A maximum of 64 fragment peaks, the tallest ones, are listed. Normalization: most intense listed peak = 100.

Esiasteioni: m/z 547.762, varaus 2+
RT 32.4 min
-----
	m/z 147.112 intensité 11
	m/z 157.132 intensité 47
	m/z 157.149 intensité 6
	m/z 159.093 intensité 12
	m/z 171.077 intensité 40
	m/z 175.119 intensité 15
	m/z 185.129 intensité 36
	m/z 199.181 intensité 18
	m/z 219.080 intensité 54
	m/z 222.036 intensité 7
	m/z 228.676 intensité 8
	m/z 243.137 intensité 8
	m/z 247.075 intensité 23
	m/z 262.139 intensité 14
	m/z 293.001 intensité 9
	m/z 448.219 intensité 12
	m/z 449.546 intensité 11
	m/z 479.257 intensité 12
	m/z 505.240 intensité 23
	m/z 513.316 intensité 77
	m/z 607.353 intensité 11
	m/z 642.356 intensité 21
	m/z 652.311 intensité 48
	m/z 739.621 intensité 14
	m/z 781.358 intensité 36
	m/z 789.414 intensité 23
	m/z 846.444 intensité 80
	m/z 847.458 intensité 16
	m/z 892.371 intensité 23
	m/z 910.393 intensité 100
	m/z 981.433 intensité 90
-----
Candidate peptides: {"LAEEFGWDK": "99%"}
Chemical formula: C51H71N11O16; Intensity explained: 47%; Backbone bonds with an ion: 8 of 8; Cleavage: one end was not made by the enzyme; Residues the ladder does not order: none
Peak assignments:
147.112 y1
157.132 a2
159.093 Imm-W
185.129 b2
262.139 y2
448.219 y3
505.240 y4
652.311 y5
781.358 y6
910.393 y7
981.433 y8

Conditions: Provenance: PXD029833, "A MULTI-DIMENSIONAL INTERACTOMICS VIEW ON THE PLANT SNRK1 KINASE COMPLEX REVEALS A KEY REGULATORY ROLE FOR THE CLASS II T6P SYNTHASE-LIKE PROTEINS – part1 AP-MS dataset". Organism: Arabidopsis thaliana. Digestion enzyme: trypsin.